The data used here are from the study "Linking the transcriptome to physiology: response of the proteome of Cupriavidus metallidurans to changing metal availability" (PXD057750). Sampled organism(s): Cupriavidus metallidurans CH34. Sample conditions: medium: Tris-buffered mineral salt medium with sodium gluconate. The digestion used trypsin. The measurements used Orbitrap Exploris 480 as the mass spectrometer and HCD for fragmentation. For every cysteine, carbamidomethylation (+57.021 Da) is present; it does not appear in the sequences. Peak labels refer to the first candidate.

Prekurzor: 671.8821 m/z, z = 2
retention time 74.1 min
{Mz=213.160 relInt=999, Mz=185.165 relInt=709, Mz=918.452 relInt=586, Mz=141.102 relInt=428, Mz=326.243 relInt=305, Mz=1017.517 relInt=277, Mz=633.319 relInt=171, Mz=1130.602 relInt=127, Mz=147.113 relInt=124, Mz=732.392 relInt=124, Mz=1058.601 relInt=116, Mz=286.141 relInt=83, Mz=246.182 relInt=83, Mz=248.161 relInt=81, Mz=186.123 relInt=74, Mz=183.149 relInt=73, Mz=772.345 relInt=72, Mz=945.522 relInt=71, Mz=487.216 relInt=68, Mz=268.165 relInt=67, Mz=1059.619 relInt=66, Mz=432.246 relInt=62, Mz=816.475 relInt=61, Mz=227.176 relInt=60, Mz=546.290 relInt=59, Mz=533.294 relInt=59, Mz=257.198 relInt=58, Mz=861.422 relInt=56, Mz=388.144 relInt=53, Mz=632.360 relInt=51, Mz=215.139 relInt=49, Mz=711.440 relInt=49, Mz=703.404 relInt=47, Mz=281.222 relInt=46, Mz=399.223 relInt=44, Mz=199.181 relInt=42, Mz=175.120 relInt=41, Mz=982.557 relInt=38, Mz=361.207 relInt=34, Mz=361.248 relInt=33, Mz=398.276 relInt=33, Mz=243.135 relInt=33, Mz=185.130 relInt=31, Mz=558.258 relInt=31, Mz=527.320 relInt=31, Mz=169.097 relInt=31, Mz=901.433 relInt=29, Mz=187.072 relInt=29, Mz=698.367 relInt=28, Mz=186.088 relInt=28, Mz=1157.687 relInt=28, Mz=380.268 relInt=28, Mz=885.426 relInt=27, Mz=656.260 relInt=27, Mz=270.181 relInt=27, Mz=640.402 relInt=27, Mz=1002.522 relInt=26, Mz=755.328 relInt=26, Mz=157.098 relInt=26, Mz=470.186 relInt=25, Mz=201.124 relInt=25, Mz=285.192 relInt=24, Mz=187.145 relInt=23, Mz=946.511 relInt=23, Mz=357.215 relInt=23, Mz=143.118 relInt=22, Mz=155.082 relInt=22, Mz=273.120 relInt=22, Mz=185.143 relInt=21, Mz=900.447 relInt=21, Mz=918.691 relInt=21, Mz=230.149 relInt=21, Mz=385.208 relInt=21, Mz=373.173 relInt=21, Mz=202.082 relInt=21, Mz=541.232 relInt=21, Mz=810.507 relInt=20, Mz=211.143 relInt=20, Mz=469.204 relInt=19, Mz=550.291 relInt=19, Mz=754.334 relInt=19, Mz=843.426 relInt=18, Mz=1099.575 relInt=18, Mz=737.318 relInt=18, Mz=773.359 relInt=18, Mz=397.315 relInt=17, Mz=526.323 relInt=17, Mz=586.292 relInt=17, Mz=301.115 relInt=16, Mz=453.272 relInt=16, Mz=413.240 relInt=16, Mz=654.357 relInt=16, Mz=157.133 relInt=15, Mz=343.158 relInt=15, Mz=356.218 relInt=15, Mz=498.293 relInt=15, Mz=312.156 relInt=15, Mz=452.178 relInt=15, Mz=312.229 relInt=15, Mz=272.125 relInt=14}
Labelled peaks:
mz,ion
147.113,y1
246.182,y2
361.207,y3
432.246,y4
546.290,y5
633.319,y6
732.392,y7
861.422,y8
918.452,y9
1017.517,y10
1130.602,y11
213.160,b2
326.243,b3
982.557,b10
843.426,y8-H2O
900.447,y9-H2O
901.433,y9-NH3
185.165,a2
157.098,int(VG)
186.088,int(NA)
187.072,int(GE)
199.181,int(LL-CO)
202.082,int(SN)
227.176,int(LL)
270.181,int(LVG)
273.120,int(SNA)
286.141,int(VGE)
301.115,int(NAD)
373.173,int(GEVS)
385.208,int(VGEV)
388.144,int(SNAD)
399.223,int(LVGE)
Proposed peptide: VLLVGEVSNADVK
How sure: very strong
Alternative assignments: none
Mods: none
Chemical formula: C59H103N15O20
Monoisotopic mass: 1341.7504 Da
Taxon: Cupriavidus metallidurans
Precursor neutral mass: 1341.750 Da